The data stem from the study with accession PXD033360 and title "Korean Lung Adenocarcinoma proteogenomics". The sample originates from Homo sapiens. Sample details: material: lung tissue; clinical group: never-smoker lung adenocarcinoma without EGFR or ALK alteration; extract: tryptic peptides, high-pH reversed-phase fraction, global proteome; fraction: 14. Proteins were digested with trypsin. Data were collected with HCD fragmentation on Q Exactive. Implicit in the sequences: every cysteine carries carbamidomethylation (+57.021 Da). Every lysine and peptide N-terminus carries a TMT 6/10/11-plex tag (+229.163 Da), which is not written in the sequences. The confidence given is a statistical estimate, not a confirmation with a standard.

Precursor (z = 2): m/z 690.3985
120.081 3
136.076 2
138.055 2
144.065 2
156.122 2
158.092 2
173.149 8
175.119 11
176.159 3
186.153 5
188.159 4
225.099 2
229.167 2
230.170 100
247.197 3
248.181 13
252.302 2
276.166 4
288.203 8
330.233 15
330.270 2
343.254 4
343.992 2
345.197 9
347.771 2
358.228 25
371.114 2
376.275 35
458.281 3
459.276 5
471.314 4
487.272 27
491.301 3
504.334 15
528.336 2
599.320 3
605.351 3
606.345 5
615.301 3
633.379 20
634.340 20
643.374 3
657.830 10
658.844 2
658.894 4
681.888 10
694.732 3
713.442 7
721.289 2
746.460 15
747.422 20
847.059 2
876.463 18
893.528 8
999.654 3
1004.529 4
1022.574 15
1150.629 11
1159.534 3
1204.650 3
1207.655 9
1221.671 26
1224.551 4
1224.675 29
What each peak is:
| m/z | ion |
|---|---|
| 230.170 | intact tag |
| 376.275 | y1 |
| 487.272 | b2 |
| 358.228 | b1 |
| 633.379 | y3 |
| 634.340 | b3 |
| 747.422 | b4 |
| 876.463 | b5 |
| 1022.574 | y6 |
| 746.460 | y4 |
| 504.334 | y2 |
| 330.233 | a1 |
| 681.888 | parent-NH3(2+) |
| 893.528 | y5 |
| 459.276 | a2 |
| 606.345 | a3 |
| 1004.529 | b6 |
| 120.081 | imm(F) |
ID: QEFLEQK
Probability: 99%
Next best: nothing close
Calculated monoisotopic mass: 1378.7862 Da
Precursor mass error: -2.7 ppm
Share of listed intensity explained: 60%
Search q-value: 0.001
Protein: Charged multivesicular body protein 4a (CHMP4A, Q9BY43)
Residues: 37-43
Measured neutral mass: 1378.782 Da
Residues whose order the peaks leave open: none